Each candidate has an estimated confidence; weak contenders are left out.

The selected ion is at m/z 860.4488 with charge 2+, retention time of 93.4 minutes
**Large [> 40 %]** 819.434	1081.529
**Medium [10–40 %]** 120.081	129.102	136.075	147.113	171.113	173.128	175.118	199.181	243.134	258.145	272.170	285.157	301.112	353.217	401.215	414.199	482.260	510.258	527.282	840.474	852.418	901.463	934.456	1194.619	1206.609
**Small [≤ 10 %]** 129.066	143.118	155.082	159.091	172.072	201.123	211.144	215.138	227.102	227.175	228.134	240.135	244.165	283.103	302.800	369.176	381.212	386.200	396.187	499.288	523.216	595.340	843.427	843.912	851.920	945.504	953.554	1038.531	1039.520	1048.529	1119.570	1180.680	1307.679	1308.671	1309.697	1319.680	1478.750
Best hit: unassigned

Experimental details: The sample under study is from Mus musculus. Experimental condition: strain: C57BL/6; material: jejunum enterocytes. Peptides were produced with trypsin as the protease. Fragmentation was done with HCD.